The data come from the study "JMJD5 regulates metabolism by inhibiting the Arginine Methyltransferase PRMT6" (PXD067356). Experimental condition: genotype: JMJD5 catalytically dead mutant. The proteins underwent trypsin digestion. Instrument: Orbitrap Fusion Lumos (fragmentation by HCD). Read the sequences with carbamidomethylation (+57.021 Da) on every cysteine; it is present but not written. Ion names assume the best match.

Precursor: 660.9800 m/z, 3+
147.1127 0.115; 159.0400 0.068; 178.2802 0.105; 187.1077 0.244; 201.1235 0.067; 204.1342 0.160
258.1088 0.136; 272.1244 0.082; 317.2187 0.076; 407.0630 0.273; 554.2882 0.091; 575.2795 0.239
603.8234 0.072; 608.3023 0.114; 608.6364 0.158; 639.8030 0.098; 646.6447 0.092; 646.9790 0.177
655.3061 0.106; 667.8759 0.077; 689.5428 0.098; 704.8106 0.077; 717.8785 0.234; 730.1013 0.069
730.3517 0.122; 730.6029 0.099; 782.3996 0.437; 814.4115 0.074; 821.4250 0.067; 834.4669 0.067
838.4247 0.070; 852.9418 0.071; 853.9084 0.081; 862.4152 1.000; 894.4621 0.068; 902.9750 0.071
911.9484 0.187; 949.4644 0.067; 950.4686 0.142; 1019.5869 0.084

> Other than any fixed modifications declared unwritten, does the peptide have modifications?
Yes, modified as follows: carbamylation on the N-terminus.

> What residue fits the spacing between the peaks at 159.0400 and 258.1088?
The gap amounts to 99.0688; the matching residue is valine (V) at residue mass 99.0684.

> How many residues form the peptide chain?
16 residues.

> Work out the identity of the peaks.
147.1127 y1 | 204.1342 y2 | 317.2187 y3 | 814.4115 y7 | 554.2882 y9 2+ | 603.8234 y10 2+ | 717.8785 y12 2+ | 782.3996 y13 2+ | 862.4152 y14 2+ | 575.2795 y14 3+ | 911.9484 y15 2+ | 608.3023 y15 3+ | 159.0400 b1 | 258.1088 b2 | 187.1077 y2-NH3 | 853.9084 y14-NH3 2+ | 655.3061 prec-NH3 3+ | 608.6364 y15 3+ 13C

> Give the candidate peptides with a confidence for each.
(carb)-DVCEDLVRHGYNYLGK
Assignment confidence: 0.85